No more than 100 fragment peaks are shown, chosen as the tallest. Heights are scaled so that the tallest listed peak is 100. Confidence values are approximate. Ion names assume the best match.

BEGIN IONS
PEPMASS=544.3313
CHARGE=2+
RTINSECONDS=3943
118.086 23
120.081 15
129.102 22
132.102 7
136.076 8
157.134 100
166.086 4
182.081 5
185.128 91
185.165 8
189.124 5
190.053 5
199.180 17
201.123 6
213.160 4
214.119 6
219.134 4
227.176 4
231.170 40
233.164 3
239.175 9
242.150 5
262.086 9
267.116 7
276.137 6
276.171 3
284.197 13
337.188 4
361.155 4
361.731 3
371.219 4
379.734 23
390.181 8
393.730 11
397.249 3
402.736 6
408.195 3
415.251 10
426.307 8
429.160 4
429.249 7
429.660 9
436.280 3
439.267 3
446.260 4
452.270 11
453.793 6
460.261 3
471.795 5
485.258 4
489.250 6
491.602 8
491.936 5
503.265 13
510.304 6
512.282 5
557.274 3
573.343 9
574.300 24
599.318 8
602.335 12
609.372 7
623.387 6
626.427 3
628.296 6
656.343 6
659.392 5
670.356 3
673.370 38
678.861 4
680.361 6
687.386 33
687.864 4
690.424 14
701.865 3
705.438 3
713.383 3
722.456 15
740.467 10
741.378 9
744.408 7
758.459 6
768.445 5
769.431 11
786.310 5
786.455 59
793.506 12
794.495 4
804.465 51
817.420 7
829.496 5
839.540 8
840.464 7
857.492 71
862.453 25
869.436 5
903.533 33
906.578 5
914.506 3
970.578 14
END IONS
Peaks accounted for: [(118.086, "y1"), (157.134, "a2"), (185.128, "b2"), (213.160, "y2-H2O"), (214.119, "internal VN"), (231.170, "y2"), (262.086, "internal NM(ox)"), (276.137, "internal M(ox)K"), (284.197, "b3"), (337.188, "b6 2+"), (361.155, "internal VNM(ox)"), (390.181, "internal NM(ox)K"), (393.730, "b7 2+"), (402.736, "y7 2+"), (426.307, "internal KLAL"), (429.249, "b8 2+"), (452.270, "y8 2+"), (460.261, "internal M(ox)KLA"), (489.250, "internal VNM(ox)K"), (503.265, "internal NM(ox)KL"), (609.372, "b6-CH4SO"), (626.427, "y6-CH4SO"), (656.343, "b6-NH3"), (673.370, "b6"), (690.424, "y6"), (722.456, "b7-CH4SO"), (740.467, "y7-CH4SO"), (758.459, "a7"), (768.445, "b7-H2O"), (769.431, "b7-NH3"), (786.455, "b7"), (804.465, "y7"), (829.496, "a8"), (839.540, "y8-CH4SO"), (840.464, "b8-NH3"), (857.492, "b8"), (903.533, "y8"), (906.578, "b9-CH4SO"), (970.578, "b9")]
Possible identities:
- ALVNM(ox)KLALV (prob. 99%)
Modified residues: oxidation on M5 | Molecular formula: C49H90N12O13S | Theoretical neutral mass: 1086.6471 Da | Precursor error: +0.9 ppm | Backbone bonds with an ion: 7 of 9 | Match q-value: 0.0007 | Protein match: Cytochrome P450 3A7 (CYP3A7, P24462) | Species: Homo sapiens | Precursor neutral mass: 1086.648 Da | Order taken from the database: A1-L2, M5-K6

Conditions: The sample comes from Homo sapiens. Sample conditions: extract: HLA-I bound peptides (immunoprecipitation). Protease digestion: not performed. MS/MS on Orbitrap Fusion Lumos, fragmentation by HCD.